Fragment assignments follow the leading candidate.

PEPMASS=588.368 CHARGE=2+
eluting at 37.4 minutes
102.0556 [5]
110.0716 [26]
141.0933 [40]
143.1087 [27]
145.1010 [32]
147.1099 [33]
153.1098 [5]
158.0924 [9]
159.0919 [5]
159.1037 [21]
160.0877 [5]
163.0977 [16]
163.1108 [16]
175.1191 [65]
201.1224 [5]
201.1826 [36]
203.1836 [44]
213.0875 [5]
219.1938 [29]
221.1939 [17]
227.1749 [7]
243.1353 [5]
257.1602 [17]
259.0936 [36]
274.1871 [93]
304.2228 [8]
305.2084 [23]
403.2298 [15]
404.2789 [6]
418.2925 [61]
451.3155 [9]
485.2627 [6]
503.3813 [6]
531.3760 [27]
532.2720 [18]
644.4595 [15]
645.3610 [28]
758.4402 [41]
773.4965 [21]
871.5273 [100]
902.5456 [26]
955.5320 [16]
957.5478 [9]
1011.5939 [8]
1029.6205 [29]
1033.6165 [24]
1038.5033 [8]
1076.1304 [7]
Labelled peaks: 102.0556 [imm(E)]; 158.0924 [y1-NH3+]; 175.1191 [y1+]; 257.1602 [y2-NH3+]; 274.1871 [y2+]; 403.2298 [y3+]; 418.2925 [b1+]; 485.2627 [ILEE internal]; 503.3813 [a2+]; 531.3760 [b2+]; 532.2720 [y4+]; 644.4595 [b3+]; 645.3610 [y5+]; 758.4402 [y6+]; 773.4965 [b4+]; 902.5456 [b5+]
Call: [+304.2054]-IILEEVR
Estimated confidence: 99%
PTMs: an iTRAQ 8-plex tag on the N-terminus
Molecular formula: C46[13C]7H94N13[15N]O15
Bond coverage: 6 of 6
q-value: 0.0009

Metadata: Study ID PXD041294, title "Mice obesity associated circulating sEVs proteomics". The study asks how obesity changes the protein cargo of circulating small extracellular vesicles (sEVs) and how this affects breast cancer. Plasma sEVs from C57BL/6 mice fed a high fat diet or a matched control diet (4 female and 4 male each) were profiled by iTRAQ 8-plex quantitative proteomics, with all groups pooled into one labelled mixture. Conditions of this sample: organism: Mus musculus; strain: C57BL/6; material: circulating small extracellular vesicles from blood; extract: ultracentrifugation-purified small extracellular vesicles, tryptic peptides; diet: control diet and high fat diet samples mixed (iTRAQ). Enzyme: trypsin. What were the spectra measured on? Q Exactive.